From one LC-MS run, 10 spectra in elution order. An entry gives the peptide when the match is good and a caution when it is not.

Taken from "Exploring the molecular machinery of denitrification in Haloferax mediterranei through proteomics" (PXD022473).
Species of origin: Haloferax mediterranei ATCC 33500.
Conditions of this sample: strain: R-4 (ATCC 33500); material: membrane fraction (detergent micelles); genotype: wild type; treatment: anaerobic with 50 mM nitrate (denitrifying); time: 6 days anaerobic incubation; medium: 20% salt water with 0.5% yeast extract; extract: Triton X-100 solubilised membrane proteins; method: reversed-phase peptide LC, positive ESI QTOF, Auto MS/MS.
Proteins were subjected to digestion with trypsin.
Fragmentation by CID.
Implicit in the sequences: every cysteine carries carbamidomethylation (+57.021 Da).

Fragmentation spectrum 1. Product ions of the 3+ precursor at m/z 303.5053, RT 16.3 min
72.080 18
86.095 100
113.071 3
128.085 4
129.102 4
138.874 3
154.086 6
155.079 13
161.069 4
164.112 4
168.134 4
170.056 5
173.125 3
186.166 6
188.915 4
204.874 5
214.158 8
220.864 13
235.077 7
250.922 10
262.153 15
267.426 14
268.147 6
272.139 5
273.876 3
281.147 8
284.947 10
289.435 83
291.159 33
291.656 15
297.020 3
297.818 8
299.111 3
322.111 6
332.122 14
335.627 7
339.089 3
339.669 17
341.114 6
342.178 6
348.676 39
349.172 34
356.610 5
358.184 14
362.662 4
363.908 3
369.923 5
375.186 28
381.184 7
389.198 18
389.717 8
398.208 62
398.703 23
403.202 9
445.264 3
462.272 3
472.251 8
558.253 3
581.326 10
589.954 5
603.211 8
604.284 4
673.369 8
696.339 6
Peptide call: unknown

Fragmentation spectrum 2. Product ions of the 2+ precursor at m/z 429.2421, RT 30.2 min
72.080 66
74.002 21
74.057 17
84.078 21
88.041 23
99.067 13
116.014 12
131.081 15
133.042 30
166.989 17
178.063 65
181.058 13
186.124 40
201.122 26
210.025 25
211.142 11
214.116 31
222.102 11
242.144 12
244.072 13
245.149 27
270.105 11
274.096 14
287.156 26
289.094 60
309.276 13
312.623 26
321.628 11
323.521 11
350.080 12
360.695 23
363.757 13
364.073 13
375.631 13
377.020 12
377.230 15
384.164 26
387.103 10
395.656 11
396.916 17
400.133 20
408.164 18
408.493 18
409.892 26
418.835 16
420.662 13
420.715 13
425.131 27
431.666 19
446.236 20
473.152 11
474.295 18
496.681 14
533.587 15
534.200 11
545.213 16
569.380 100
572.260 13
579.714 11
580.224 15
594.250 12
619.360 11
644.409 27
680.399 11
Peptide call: unassigned

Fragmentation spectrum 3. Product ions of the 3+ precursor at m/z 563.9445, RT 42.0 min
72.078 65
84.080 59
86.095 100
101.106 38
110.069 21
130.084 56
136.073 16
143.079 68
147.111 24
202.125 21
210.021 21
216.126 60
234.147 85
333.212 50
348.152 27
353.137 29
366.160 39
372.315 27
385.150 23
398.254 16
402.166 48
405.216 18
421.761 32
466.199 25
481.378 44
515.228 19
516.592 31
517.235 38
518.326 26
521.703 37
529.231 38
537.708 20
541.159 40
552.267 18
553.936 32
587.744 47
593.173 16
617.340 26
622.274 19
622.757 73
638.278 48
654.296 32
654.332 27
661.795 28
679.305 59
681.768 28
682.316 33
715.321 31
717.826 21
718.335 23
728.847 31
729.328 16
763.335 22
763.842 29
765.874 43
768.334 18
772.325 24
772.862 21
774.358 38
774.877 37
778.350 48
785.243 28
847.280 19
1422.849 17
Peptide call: no reliable match

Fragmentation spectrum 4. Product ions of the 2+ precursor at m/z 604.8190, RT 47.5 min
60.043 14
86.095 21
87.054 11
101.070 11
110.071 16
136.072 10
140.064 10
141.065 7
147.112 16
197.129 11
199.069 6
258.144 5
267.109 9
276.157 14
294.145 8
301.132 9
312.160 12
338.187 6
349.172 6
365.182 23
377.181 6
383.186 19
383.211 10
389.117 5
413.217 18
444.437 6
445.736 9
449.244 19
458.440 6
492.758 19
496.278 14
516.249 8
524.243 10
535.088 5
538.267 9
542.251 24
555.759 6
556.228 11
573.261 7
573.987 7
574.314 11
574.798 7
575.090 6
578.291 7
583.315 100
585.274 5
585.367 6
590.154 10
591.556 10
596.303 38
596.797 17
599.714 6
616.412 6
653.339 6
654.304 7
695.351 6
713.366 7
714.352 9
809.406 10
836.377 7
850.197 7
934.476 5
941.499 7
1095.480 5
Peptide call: unidentified

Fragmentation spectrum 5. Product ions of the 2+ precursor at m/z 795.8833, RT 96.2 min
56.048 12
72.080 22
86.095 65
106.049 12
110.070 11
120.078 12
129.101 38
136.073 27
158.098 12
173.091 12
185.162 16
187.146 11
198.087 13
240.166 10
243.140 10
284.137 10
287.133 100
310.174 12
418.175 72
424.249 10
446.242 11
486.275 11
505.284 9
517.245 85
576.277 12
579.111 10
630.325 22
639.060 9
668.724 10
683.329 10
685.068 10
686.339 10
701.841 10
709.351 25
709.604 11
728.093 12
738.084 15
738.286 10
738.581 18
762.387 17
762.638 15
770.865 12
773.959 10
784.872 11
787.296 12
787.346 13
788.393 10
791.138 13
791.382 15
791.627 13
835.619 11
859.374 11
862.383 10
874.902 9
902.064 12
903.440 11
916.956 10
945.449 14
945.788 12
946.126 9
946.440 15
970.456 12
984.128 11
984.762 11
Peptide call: not identified

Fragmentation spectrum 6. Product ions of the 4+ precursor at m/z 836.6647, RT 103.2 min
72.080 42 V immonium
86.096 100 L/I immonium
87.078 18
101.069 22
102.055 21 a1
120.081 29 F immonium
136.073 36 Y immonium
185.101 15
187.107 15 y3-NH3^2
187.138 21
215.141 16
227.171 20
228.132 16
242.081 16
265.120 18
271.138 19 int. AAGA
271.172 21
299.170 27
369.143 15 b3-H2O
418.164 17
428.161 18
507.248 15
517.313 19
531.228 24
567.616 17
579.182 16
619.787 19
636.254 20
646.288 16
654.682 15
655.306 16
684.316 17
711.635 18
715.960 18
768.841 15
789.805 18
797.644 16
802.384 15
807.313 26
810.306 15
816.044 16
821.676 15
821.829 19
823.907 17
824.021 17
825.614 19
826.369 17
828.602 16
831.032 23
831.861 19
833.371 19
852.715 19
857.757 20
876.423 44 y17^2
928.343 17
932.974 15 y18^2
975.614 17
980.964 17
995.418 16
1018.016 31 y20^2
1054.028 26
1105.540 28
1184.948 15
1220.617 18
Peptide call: EEQGSFQVGYLAGLLTTQEFAAGAGETTPDKK
Certainty: 0.40
Alternatives: none of these [0.60]

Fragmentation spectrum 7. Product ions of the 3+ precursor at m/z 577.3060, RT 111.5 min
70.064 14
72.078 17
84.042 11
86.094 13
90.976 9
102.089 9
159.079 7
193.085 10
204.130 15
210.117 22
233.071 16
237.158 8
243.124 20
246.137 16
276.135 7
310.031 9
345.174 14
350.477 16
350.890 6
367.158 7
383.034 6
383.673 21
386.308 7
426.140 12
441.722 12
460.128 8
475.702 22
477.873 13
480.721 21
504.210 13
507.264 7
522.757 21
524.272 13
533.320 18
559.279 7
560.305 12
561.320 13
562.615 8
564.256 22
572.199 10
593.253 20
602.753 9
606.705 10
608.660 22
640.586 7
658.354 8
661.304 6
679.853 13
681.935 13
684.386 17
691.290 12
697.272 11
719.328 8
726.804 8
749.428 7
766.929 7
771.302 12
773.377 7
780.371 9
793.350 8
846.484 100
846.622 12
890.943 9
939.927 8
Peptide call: unidentified

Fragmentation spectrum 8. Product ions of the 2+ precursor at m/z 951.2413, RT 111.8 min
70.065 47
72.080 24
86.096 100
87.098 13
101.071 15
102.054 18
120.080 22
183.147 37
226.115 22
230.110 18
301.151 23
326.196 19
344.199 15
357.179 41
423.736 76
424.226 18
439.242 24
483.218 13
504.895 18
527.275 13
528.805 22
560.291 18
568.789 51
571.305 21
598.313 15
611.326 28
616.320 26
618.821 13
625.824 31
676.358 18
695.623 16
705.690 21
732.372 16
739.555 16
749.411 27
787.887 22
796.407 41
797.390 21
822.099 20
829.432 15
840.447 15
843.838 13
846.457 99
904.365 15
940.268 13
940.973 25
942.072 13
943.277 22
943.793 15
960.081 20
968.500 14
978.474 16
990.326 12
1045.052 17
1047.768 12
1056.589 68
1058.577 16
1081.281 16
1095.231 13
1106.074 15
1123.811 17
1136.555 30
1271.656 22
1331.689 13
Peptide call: not identified

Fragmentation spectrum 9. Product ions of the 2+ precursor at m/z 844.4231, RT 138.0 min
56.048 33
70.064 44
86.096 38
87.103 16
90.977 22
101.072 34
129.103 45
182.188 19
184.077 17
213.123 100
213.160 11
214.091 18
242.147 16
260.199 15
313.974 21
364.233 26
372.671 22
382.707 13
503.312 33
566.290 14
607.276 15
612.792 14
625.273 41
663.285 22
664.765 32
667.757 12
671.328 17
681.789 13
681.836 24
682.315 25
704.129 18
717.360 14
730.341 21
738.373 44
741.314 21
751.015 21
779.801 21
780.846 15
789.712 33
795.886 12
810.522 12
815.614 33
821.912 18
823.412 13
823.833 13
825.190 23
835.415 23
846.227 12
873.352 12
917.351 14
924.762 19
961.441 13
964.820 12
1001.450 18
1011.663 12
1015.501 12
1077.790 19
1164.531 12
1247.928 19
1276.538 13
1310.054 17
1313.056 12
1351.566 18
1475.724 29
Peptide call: not identified

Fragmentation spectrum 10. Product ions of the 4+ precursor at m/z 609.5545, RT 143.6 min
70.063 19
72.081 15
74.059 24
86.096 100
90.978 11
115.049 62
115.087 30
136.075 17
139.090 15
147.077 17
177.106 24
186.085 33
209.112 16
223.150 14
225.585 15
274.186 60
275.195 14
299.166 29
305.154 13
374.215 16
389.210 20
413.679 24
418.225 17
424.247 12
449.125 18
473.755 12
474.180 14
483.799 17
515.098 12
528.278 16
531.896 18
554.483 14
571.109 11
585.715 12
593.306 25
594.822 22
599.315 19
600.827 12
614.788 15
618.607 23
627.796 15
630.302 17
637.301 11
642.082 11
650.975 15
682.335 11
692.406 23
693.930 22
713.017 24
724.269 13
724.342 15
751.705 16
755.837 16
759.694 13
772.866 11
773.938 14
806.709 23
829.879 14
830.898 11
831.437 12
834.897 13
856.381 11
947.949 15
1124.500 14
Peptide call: not identified